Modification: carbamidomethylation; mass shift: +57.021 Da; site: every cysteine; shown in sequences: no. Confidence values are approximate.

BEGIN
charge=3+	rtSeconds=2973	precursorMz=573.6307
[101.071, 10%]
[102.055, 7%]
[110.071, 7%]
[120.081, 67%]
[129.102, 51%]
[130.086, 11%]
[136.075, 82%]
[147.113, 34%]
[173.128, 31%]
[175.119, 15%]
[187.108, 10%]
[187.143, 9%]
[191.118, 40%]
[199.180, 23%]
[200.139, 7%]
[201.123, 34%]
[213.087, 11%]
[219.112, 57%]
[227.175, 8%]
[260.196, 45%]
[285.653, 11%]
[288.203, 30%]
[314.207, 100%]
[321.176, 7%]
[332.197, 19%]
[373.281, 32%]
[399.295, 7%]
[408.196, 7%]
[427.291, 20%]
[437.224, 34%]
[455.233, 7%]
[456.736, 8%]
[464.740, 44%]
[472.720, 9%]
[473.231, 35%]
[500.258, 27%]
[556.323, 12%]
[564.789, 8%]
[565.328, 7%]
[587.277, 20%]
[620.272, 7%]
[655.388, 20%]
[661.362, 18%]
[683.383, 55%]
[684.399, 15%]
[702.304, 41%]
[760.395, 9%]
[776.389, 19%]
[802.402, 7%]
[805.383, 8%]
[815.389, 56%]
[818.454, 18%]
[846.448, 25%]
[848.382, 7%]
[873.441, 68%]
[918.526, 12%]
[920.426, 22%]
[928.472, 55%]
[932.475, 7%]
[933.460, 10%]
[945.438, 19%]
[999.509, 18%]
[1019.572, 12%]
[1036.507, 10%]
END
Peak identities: [(175.119, "y1 +R"), (288.203, "y2 +L"), (661.362, "y6"), (776.389, "y7 +D"), (873.441, "y8 +P"), (437.224, "y8^2"), (1036.507, "y9 +Y"), (285.653, "b6^2"), (683.383, "b7 +I"), (846.448, "b8 +Y"), (455.233, "b5-H2O"), (655.388, "a7"), (818.454, "a8"), (136.075, "immonium Y")]
Peptide: RSAGTPIYPDANSTLR
Chance of being right: 90%
Modifications: none | Calculated mass: 1717.8747 Da | Mass error: -2.6 ppm | Share of listed intensity explained: 27% | Cleavages seen: 7 of 15 | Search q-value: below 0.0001 | Residues whose order the peaks leave open: R1-P6, A11-T14
Likely interfering peptide: FALLDHESSK, charge 2, m/z 573.80; its peaks: y1 147.113, b2 219.112, y3 321.176, b3 332.197, y5 587.277, y6 702.304, y7 815.389, y8 928.472, y9 999.509

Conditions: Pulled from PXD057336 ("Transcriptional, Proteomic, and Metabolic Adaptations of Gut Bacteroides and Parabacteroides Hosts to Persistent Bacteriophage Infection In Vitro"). Digestion: trypsin. For these measurements the instrument was Orbitrap Exploris 480 and fragmentation was done by HCD.